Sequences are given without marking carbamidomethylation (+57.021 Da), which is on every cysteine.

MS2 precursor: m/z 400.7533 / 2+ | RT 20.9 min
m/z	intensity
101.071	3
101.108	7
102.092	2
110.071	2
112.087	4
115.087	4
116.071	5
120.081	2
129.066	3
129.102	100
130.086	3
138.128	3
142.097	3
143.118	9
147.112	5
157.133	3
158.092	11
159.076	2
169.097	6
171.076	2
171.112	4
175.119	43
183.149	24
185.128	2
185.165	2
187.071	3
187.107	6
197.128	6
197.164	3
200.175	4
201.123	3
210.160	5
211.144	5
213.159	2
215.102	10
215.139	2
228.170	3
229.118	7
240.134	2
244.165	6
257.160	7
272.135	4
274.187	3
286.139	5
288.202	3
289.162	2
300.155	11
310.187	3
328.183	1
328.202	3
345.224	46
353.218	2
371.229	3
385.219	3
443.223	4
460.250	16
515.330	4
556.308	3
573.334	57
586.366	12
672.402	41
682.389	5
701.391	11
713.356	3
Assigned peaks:
- 175.12: y1
- 288.20: y2
- 573.33: y5
- 672.40: y6
- 228.17: b2
- 158.09: y1-NH3
- 556.31: y5-NH3
- 210.16: b2-H2O
- 211.14: b2-NH3
- 101.11: a1
- 200.18: a2
- 112.09: imm. R-NH3
Ranking: {"KVDVAIR": "80%"}
Probably co-isolated: VDAILNR [z=2] - b2 215.10, b3 286.14, y2 289.16, y4 515.33, y5 586.37, y6 701.39

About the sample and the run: The peptides result from digestion with trypsin. Data were collected on Q Exactive.